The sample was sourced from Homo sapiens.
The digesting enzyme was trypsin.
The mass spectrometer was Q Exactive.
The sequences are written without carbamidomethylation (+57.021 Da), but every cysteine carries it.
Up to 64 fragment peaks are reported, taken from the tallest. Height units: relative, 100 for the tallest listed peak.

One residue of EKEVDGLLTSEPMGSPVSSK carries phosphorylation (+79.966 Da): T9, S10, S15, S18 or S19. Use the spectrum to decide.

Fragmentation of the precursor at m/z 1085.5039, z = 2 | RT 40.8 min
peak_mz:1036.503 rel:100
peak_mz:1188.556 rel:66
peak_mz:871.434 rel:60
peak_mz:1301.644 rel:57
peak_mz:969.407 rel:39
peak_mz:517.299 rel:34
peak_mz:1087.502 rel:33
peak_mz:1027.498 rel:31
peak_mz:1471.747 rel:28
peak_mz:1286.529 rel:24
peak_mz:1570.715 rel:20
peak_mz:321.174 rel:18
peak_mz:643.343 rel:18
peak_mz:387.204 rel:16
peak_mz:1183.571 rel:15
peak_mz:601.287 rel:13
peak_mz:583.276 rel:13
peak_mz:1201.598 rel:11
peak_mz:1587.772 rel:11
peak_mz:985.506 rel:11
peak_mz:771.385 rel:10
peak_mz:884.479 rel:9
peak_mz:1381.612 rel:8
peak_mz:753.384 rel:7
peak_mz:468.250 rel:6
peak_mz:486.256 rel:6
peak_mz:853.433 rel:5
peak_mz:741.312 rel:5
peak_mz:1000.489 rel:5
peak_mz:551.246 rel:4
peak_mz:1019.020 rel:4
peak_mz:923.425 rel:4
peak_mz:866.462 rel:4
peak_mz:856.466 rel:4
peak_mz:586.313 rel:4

The modification resides on S15; written in full, EKEVDGLLTSEPMGS[Phospho]PVSSK. y3 at 321.174 and y5 at 517.299: consistent with S15, not with S18. Putting the modification on S15 matches y3 at 321.174 and y5 at 517.299; putting it on S19 does not. The site that agrees with y7 at 741.312, y9 at 969.407 and b11 at 1201.598 is S15 and not S10.

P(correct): 0.98
Peaks accounted for: y3 = 321.174; b4-H2O = 468.250; b4 = 486.256; y5 = 517.299; b5-H2O = 583.276; y6-H3PO4 = 586.313; b5 = 601.287; y7-H3PO4 = 643.343; y7 = 741.312; b7-H2O = 753.384; b7 = 771.385; b8-H2O = 866.462; y9-H3PO4 = 871.434; b8 = 884.479; y9 = 969.407; b9 = 985.506; y10-H3PO4 = 1000.489; precursor-H3PO4++ = 1036.503; y11-H3PO4 = 1087.502; b11-H2O = 1183.571; y12-H3PO4 = 1188.556; b11 = 1201.598; y12 = 1286.529; y13-H3PO4 = 1301.644; y13-H2O = 1381.612; y15-H3PO4 = 1471.747